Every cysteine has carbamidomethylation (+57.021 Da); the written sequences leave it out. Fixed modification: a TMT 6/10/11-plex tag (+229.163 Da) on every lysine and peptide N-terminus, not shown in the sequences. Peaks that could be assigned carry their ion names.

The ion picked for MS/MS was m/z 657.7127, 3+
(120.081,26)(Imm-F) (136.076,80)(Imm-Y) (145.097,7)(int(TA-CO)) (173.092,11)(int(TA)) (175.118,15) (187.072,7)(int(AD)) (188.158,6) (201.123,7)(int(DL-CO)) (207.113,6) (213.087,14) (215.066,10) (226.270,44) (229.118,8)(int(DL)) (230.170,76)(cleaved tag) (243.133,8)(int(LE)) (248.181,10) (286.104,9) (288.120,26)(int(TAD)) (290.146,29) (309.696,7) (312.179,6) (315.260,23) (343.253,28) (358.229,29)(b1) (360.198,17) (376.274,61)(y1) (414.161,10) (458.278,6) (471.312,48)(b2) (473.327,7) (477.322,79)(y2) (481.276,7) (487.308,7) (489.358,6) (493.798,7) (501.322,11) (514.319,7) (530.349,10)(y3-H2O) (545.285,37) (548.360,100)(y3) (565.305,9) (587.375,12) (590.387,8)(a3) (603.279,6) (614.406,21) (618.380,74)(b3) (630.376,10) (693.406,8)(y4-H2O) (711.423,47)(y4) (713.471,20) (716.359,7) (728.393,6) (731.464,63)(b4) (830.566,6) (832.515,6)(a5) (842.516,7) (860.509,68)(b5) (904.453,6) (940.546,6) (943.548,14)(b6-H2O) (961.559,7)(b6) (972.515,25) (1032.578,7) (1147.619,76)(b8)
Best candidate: QLFLETADLYATK (confidence 99%)
PTMs: only the fixed ones | Chemical formula: C86[13C]8H149N17[15N]2O26 | Precursor mass error: +1.6 ppm | Neutral mass: 1970.116 Da | Residues whose order the peaks leave open: A7-D8

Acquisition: The sample was obtained from Homo sapiens. Sample conditions: strain: SaOS-2; material: osteosarcoma cells; tmt mix: MST4 overexpression and empty vector control, three replicates each. enzyme=trypsin. Mass spectrometer: Orbitrap Fusion. Fragmentation method: HCD.